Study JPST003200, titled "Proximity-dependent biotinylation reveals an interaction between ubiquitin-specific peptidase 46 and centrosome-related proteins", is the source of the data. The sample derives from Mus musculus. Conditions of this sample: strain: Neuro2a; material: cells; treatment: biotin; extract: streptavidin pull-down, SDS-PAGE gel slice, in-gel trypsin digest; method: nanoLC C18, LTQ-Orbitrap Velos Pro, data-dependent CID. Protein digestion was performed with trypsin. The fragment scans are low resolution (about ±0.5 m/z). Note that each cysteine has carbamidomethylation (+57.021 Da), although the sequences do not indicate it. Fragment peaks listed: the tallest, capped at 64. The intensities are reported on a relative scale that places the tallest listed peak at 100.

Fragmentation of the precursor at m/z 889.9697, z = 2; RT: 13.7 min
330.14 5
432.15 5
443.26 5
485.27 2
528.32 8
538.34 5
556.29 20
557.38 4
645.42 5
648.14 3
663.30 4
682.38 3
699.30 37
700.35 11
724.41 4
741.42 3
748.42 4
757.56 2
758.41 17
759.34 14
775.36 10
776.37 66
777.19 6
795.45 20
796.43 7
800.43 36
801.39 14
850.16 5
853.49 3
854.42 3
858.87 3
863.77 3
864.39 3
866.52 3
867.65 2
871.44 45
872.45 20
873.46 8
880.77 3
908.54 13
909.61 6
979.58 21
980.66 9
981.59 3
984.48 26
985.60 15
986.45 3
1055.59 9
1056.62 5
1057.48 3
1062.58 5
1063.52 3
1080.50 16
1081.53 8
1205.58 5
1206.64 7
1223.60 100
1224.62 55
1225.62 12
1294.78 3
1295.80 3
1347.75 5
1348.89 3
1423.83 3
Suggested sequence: IIEEAPAAIATPAVFEH
Certainty: 99%
Formula: C82H127N19O25 | Share of listed intensity explained: 72% | Bond coverage: 9 of 16 | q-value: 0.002 | Protein match: Acetyl-CoA carboxylase 1 (Acaca, Q5SWU9)
Matched peaks: 1223.60 is y12 | 1224.62 is y12 iso1 | 871.44 is y8 | 699.30 is y6 | 800.43 is y7 | 984.48 is y9 | 979.58 is b10 | 795.45 is b8 | 556.29 is b5 | 872.45 is y8 iso1 | 1080.50 is b11 | 985.60 is y9 iso1 | 801.39 is y7 iso1 | 908.54 is b9 | 700.35 is y6 iso1 | 980.66 is b10 iso1 | 1055.59 is y10 | 1081.53 is b11 iso1 | 796.43 is b8 iso1 | 909.61 is b9 iso1 | 1205.58 is y12-H2O | 538.34 is b5-H2O | 1347.75 is b14 | 1062.58 is b11-H2O | 432.15 is y3 | 1056.62 is y10 iso1 | 724.41 is b7 | 557.38 is b5 iso1 | 1348.89 is b14 iso1 | 853.49 is y8-H2O | 1294.78 is y13 | 682.38 is y6-NH3 | 1295.80 is y13 iso1 | 1063.52 is b11-H2O iso1 | 1423.83 is y14 | 485.27 is b4